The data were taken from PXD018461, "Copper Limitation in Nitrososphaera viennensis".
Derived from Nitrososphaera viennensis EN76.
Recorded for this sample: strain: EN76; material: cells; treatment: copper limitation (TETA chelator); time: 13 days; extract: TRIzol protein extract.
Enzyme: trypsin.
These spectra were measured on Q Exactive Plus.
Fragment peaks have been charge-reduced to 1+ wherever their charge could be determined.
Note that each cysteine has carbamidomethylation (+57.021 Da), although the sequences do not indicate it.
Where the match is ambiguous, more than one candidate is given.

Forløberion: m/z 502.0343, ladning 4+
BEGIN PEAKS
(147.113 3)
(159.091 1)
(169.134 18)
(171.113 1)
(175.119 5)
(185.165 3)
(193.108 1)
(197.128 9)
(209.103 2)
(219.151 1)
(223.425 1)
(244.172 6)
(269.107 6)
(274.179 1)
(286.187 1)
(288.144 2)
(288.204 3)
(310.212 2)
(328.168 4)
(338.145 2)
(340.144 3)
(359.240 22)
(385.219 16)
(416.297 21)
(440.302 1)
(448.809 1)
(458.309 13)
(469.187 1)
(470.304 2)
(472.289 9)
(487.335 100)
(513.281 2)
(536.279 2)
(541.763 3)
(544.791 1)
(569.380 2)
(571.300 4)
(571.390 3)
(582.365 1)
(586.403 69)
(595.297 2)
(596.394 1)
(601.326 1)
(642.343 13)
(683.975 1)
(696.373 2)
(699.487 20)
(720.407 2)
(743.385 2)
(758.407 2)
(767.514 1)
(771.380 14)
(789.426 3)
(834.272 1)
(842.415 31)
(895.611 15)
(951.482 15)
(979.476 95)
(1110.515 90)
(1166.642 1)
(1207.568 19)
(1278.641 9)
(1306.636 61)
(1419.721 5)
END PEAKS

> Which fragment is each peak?
  487.34 y4
  979.48 b8
  1110.52 b9
  586.40 y5
  1306.64 b11
  842.42 b7
  416.30 y3
  699.49 y6
  1207.57 b10
  169.13 PV-CO internal
  385.22 b3
  951.48 a8
  895.61 y8
  771.38 b6
  642.34 b5
  197.13 PV internal
  1278.64 a11
  269.11 HM internal
  244.17 y4++
  1419.72 b12
  571.30 b4
  328.17 MPV internal
  147.11 y1
  340.14 AHM internal
  209.10 AH internal
  338.15 EAH internal
  569.38 y5-NH3
  310.21 PVL internal
  743.39 a6
  470.30 y4-NH3
  171.11 VA internal
  159.09 Imm-W
  286.19 y2-NH3
  469.19 EAHM internal
  440.30 VALR internal

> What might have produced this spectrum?
RIDWAEAHMPVLVALRK, 0.99